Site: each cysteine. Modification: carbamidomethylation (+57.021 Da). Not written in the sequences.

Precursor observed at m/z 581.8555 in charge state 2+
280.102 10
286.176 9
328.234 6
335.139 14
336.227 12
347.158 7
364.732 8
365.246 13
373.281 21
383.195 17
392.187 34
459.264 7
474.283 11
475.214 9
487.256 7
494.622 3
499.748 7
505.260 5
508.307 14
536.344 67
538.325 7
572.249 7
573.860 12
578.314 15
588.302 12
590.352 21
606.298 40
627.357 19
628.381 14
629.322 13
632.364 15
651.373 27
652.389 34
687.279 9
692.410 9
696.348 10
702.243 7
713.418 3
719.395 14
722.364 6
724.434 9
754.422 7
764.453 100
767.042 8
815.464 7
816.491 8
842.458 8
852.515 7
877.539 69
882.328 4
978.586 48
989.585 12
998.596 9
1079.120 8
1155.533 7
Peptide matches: {"ALTLLDYLIK": "probable, 85%", "ALTLLDYLLK": "unlikely, 10%"}
I/L variants: identical fragment masses.
Modifications: none
Formula: C56H95N11O15
Calculated monoisotopic mass: 1161.7009 Da
Bonds covered: 6 of 9
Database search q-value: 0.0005
Residues whose order the peaks leave open: A1-L2, L8-K10
Fragment matches under the best match: b3 (286.176); y3 (373.281); y4 (536.344); y5 (651.373); y6 (764.453); y7 (877.539); y8 (978.586); b9-H2O (998.596)

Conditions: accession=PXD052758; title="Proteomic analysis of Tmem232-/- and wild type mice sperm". The specimen is from Mus musculus. Sample details: material: sperm from caudal epididymis; time: 8 weeks old; multiplexed genotypes: Tmem232 knockout and wild type. The enzyme used for digestion was trypsin. The peptides were measured on timsTOF Pro. These are deconvoluted peaks, so an ion of higher charge, the precursor included, can appear at its 1+ m/z.